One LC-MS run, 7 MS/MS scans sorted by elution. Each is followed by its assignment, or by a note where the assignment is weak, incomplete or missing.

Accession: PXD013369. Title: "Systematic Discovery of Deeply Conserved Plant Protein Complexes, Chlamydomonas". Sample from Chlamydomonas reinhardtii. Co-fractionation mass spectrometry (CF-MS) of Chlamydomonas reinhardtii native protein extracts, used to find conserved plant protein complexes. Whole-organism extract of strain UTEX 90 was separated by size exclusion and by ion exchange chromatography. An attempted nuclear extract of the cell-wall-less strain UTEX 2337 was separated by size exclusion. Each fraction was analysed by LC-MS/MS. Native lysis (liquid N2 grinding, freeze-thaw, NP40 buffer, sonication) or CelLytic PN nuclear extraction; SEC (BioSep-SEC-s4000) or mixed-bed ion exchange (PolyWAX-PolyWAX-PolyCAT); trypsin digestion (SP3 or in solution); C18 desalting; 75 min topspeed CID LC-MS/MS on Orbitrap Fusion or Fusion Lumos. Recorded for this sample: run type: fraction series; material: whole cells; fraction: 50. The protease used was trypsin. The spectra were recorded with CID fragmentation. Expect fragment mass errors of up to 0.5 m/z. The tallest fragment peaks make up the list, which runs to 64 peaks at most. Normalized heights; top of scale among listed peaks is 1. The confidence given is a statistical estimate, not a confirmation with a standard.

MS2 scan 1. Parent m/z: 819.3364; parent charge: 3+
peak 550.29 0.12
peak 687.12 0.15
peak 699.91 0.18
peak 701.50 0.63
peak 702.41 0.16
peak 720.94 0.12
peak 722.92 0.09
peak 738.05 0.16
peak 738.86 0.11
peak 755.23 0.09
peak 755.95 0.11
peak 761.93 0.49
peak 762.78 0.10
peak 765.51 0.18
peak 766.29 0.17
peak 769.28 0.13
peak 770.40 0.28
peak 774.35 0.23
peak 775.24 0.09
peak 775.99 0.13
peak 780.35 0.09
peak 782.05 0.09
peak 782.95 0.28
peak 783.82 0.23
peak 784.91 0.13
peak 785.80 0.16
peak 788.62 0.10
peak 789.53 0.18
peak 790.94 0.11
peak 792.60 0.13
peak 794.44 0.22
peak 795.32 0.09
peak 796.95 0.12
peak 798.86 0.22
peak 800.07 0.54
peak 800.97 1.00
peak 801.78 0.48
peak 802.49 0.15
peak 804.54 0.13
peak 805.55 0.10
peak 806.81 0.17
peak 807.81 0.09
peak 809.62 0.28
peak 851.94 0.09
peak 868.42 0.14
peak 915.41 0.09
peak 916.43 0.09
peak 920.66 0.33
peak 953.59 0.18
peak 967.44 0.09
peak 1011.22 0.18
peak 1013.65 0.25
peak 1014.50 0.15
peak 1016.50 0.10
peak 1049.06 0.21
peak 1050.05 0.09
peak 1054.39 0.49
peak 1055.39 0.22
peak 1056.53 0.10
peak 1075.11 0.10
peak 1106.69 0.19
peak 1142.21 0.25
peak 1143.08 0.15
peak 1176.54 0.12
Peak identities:
550.29: y4
687.12: y5 +H
800.07: y6 +L
915.41: y7 +D
1016.50: y8 +T
1176.54: y9 +C[Carbamidomethyl]
701.50: y12++ +PGA
794.44: y14++ +GE
851.94: y15++ +D
920.66: y16++ +H
1013.65: y18++ +GE
1049.06: y19++ +A
1106.69: y20++ +D
1142.21: y21++ +A
868.42: b9
1054.39: b11 +GE
953.59: b19++
1011.22: b20++ +D
1075.11: b21++ +Q
761.93: y21+++ or b16-H2O++
1055.39: b11 isotope
Potential peptides:
1. TAADAGEHDGEPGAC[Carbamidomethyl]TDLHDQC[Carbamidomethyl]K picked at isotope +1 (confidence 99%)
Modifications: carbamidomethylation on C15 and carbamidomethylation on C22
Formula: C96H147N31O41S2
Bonds covered: 16 of 22
Neutral mass: 2454.987 Da (M+1 peak)

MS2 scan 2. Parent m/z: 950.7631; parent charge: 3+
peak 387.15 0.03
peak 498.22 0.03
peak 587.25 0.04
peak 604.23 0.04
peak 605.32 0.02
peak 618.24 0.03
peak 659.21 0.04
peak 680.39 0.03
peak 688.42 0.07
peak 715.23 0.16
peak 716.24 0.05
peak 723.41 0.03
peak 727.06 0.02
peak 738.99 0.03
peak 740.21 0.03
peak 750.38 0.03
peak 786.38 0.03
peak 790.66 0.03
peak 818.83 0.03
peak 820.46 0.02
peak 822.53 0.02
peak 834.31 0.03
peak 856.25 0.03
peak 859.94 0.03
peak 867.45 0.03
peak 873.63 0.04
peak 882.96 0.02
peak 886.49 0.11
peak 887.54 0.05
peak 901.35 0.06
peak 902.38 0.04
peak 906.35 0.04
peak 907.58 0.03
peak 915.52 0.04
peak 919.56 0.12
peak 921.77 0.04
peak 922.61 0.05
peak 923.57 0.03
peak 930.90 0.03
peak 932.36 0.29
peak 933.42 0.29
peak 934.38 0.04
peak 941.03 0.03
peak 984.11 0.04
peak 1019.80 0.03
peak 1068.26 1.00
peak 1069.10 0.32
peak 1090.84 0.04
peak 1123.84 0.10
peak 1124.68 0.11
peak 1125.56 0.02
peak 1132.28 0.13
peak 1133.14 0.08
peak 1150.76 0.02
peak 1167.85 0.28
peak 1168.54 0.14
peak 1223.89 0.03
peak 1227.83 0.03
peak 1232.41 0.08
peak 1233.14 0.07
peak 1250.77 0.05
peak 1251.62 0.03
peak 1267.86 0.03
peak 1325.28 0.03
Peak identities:
1124.68: y12
727.06: y15++ +EAK
919.56: y20++
984.11: y21++ +E
1068.26: y23++ +PA
1132.28: y24++ +Q
1167.85: y25++ +A
1325.28: y28++ +DAE
387.15: b4
587.25: b6 +EA
715.23: b7 +Q
498.22: b5-H2O
716.24: b7 isotope
1125.56: y12 isotope
Potential peptides:
1. AEDAEAQPAEGAEGAEAKPESGGEGAAPPR picked at isotope +1 (confidence 70%)
2. AEDAEAQ[Deamidated]PAEGAEGAEAKPESGGEGAAPPR (confidence 20%)
The extra dalton could be deamidation or an isotope peak.
Neutral mass: 2849.267 Da (M+1 peak)

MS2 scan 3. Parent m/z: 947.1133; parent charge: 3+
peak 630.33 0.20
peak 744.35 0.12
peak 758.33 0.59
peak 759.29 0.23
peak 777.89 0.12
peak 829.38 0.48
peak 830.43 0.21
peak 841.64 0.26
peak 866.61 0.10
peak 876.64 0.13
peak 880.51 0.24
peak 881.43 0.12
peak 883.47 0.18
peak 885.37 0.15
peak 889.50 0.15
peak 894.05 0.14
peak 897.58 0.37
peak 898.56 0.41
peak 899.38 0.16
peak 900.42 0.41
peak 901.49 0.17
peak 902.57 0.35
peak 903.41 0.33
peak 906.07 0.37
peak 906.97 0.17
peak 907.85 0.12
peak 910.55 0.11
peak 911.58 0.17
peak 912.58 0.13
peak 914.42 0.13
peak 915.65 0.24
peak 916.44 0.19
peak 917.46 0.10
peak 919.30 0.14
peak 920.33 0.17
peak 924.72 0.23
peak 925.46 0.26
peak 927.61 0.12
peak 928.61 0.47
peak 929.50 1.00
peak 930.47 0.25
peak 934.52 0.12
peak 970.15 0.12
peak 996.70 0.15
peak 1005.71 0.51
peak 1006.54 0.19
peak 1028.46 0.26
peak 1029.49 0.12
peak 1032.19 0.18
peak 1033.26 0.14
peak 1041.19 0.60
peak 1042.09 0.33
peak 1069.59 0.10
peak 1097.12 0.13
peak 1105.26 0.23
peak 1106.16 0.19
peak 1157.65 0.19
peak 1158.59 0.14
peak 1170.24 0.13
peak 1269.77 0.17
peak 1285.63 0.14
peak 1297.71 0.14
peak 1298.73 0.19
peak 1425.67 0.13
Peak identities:
630.33: y6
758.33: y8 +GA
829.38: y9 +A
900.42: y10 +A
1028.46: y11 +Q
1157.65: y12 +E
1285.63: y13 +Q
925.46: b9
1425.67: b14
841.64: b16++ +QQ
906.07: b17++ +E
970.15: b18++ +Q
1005.71: b19++ +A
1041.19: b20++ +A
1069.59: b21++ +G
1269.77: b25++
1105.26: b22++ or y22++
759.29: y8 isotope
830.43: y9 isotope
901.49: y10 isotope
1029.49: y11 isotope
1158.59: y12 isotope
Potential peptides:
1. DTGAQRPAQTEAAQQQEQAAGAEEAGPK picked at isotope +1 (confidence 90%)
Modifications: none
Formula: C114H184N38O47
Bonds covered: 11 of 27
Neutral mass: 2838.318 Da (M+1 peak)

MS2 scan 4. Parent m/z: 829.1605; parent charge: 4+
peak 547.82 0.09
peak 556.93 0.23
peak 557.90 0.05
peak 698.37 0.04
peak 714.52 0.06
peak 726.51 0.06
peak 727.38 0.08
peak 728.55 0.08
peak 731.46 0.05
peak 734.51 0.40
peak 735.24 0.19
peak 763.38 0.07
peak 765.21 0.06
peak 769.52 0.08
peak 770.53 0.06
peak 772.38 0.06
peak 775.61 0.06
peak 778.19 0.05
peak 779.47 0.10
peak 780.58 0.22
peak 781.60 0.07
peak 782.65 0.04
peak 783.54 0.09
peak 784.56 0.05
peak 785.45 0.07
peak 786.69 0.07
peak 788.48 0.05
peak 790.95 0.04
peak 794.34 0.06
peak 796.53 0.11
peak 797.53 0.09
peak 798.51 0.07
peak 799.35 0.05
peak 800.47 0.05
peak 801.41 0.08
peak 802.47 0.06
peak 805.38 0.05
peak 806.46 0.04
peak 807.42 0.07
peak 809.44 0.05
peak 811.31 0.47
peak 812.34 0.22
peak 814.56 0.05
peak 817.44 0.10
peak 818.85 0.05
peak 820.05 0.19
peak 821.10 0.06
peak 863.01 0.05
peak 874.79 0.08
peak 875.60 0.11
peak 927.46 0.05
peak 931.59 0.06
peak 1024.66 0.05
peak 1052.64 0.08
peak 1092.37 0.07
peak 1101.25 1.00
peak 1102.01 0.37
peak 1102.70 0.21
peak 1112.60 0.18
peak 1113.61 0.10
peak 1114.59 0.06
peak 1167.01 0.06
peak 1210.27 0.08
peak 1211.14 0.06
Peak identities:
727.38: y7
927.46: y9 +EA
874.79: y19++
1052.64: y24++
1101.25: y25++ +P
734.51: y25+++
1210.27: y27++ +SM
1112.60: b10
556.93: b10++
811.31: y17++ or b17++
1113.61: b10 isotope
Potential peptides:
1. ARKPEQLASMPGGGAIGAAGGHQSGVEASSGSFSR picked at isotope +1 (confidence 90%)
Modifications: none
Formula: C137H222N46O48S
Bonds covered: 6 of 34
Neutral mass: 3312.613 Da (M+1 peak)

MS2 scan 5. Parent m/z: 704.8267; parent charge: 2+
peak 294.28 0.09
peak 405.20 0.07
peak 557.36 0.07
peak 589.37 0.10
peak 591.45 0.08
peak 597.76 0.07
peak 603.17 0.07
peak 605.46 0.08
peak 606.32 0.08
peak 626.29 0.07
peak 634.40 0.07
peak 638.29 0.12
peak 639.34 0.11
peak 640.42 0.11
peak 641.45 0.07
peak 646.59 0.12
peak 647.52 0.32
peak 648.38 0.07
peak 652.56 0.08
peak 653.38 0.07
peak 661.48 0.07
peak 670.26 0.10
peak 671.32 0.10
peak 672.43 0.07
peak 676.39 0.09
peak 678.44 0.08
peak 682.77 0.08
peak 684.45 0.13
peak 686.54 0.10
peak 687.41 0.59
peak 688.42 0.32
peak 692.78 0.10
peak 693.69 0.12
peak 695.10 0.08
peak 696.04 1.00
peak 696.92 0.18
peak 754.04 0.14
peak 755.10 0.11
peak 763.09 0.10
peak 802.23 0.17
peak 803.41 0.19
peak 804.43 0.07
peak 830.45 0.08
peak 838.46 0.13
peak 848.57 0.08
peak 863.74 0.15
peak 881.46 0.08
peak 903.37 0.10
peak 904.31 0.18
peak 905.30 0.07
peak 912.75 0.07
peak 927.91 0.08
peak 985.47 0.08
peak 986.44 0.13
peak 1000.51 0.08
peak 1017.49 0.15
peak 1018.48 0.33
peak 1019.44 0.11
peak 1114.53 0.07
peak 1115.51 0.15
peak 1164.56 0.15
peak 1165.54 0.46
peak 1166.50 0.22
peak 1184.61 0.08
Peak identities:
294.28: y2 +FK
802.23: y6
903.37: y7 +T
1017.49: y8 +N
1164.56: y9 +F
606.32: b5
985.47: b8 +YTD
1114.53: b9 +E
405.20: y3-H2O
1000.51: y8-NH3
589.37: b5-NH3
Potential peptides:
1. DKFNTYTDEFK picked at isotope +1 (confidence 99%)
Modifications: none
Formula: C64H90N14O22
Bonds covered: 6 of 10
Neutral mass: 1407.639 Da (M+1 peak)

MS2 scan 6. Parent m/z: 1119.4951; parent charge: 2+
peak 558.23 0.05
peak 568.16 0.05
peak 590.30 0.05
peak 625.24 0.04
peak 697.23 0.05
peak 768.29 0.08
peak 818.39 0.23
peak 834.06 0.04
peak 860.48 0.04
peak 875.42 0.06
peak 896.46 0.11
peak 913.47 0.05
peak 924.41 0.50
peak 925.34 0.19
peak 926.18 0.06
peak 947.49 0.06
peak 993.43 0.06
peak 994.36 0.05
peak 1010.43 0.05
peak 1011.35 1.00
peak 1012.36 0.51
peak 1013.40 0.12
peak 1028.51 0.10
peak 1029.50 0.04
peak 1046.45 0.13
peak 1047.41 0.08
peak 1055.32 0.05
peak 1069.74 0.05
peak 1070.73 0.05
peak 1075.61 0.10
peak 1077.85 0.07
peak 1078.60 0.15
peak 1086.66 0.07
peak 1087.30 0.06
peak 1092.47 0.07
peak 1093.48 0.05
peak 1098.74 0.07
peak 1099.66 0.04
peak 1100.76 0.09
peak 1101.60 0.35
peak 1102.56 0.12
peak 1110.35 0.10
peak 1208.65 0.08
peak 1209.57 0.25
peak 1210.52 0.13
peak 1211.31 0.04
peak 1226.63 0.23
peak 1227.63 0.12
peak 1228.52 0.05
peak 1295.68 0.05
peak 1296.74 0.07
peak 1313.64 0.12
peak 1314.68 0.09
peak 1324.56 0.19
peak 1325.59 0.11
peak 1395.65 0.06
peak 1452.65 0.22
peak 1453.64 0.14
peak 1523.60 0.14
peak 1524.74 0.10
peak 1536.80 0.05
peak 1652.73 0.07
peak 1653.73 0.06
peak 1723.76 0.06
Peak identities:
625.24: y5
924.41: y8 +PSD
1011.35: y9 +S
1209.57: y11 +VV
1324.56: y12 +D
1395.65: y13 +A
1452.65: y14 +G
1523.60: y15 +A
1652.73: y16 +E
1723.76: y17 +A
913.47: b10
1028.51: b11 +D
1226.63: b13 +VV
1313.64: b14 +S
993.43: y9-H2O
1092.47: y10-H2O
568.16: b6-NH3
697.23: b7-NH3
768.29: b8-NH3
896.46: b10-NH3
1010.43: b11-H2O
1208.65: b13-H2O
1295.68: b14-H2O
1296.74: b14-NH3
925.34: y8 isotope
1012.36: y9 isotope
1029.50: b11 isotope
1210.52: y11 isotope
1227.63: b13 isotope
1314.68: b14 isotope
1325.59: y12 isotope
1453.64: y14 isotope
1524.74: y15 isotope
1653.73: y16 isotope
Potential peptides:
1. QAVSQAEAGADVVSPSDMM[Oxidation]DGR picked at isotope +1 (confidence 50%)
2. QAVSQAEAGADVVSPSDM[Oxidation]MDGR picked at isotope +1 (confidence 50%)
The doubt is over which residue is modified.
Neutral mass: 2236.976 Da (M+1 peak)

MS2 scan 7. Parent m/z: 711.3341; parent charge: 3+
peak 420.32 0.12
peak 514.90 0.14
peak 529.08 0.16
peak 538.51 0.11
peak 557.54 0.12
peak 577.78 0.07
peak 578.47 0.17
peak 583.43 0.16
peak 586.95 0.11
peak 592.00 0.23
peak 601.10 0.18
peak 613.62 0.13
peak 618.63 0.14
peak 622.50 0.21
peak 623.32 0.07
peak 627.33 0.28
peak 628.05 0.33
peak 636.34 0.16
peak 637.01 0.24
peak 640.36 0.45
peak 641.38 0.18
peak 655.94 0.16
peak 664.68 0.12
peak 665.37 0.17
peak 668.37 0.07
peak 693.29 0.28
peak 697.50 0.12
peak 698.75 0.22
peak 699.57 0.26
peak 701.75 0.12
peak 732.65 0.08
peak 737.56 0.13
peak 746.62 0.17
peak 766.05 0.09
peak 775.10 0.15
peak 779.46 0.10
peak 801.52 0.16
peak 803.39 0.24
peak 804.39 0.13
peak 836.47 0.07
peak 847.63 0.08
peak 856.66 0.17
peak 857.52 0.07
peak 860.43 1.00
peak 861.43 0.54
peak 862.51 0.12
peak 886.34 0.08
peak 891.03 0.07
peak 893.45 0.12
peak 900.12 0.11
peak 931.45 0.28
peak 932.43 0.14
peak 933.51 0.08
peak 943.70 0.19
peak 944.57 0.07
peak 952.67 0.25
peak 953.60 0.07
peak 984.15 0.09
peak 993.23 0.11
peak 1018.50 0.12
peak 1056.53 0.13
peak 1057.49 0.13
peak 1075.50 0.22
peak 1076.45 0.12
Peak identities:
420.32: y3 +SWK
583.43: y4 +Y
640.36: y5 +G
803.39: y6 +Y
860.43: y7 +G
931.45: y8 +A
1018.50: y9 +S
1075.50: y10 +G
538.51: y10++
952.67: y18++
779.46: b7
836.47: b8 +G
893.45: b9 +G
1056.53: b10 +Y
557.54: b11++ +G
601.10: b12++ +S
636.34: b13++ +A
746.62: b15++ +GY
775.10: b16++ +G
856.66: b17++ +Y
993.23: b19++ +SW
891.03: b18-H2O++
900.12: b18++ or y17-H2O++
641.38: y5 isotope
804.39: y6 isotope
861.43: y7 isotope
932.43: y8 isotope
1076.45: y10 isotope
Potential peptides:
1. VQSVHEVGGYGSAGYGYSWK picked at isotope +1 (confidence 99%)
Modifications: none
Formula: C97H135N25O30
Bonds covered: 13 of 19
Neutral mass: 2130.980 Da (M+1 peak)